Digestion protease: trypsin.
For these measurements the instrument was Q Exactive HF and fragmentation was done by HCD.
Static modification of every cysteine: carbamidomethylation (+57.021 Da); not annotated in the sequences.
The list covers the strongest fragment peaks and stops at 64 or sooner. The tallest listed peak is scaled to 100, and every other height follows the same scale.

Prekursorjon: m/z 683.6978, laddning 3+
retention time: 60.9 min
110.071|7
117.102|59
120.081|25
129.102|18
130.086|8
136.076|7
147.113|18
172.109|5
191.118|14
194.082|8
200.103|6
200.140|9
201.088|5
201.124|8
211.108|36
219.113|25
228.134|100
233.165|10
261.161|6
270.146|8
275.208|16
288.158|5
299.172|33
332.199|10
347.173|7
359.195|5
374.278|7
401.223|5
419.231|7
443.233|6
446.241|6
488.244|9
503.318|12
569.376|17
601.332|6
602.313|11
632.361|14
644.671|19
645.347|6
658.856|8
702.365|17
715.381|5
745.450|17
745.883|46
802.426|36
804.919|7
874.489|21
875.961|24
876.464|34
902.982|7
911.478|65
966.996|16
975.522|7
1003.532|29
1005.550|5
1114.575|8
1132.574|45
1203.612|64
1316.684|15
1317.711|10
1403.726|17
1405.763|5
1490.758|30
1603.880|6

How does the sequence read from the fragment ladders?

At charge 3+, a precursor m/z of 683.6978 gives a neutral mass of 2048.072 Da.

y ladder as read from the C-terminus, with water plus a proton (19.018) as the base:
y1 147.113: +128.095 = K
y2 275.208: +128.095 = K
y3 374.278: +99.070 = V
y4 503.318: +129.040 = E
y5 632.361: +129.043 = E
y6 745.450: +113.089 = L/I
y7 874.489: +129.039 = E
y8 1003.532: +129.043 = E
y9 1132.574: +129.042 = E
y10 1203.612: +71.038 = A
y11 1316.684: +113.072 = L/I
y12 1403.726: +87.042 = S
y13 1490.758: +87.032 = S
Remaining mass between the last y ion and MH+: 558.32 = a stretch that the mass alone does not identify

b series (read from the N-terminus; start 1.007, a proton):
b2 228.134: +227.127 = a gap that may be A + R, or L/I + N, or Q + V (this step gives no order)
b3 299.172: +71.038 = A
b4 446.241: +147.069 = F

From b 446.241, y 1490.758 and the neutral mass: 113.09 = L/I

Together the steps give [gap 227.127]AFLSSLAEEELEEVKK, with each open stretch written as its mass. Each L may be isoleucine.

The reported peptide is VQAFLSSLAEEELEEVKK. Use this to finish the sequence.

227.127 = VQ (calculated 227.127)
The peptide's calculated mass is 2048.068 Da.

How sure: 99%
Assigned peaks: imm. F (120.081); y1-H2O (129.102); y1-NH3 (130.086); y1 (147.113); int. QA-CO (172.109); int. AF-CO (191.118); int. QA (200.103); a2 (200.140); int. AE (201.088); int. LS (201.124); b2-NH3 (211.108); int. AF (219.113); b2 (228.134); int. FL-CO (233.165); int. FL (261.161); int. LSS-H2O (270.146); y2 (275.208); int. LSS (288.158); b3 (299.172); int. AFL (332.199); int. QAF (347.173); int. SSLA (359.195); y3 (374.278); int. AFLS (419.231); b4 (446.241); y4 (503.318); y10 2+ (602.313); y5 (632.361); y11 2+ (658.856); y12 2+ (702.365); b7-H2O (715.381); y6 (745.450); y13 2+ (745.883); y14 2+ (802.426); y7 (874.489); y15 2+ (875.961); y15 2+ M+1 (876.464); y16 2+ (911.478); y17-NH3 2+ (966.996); y8 (1003.532); y9 (1132.574); y10 (1203.612); y11 (1316.684); y12 (1403.726); y13 (1490.758)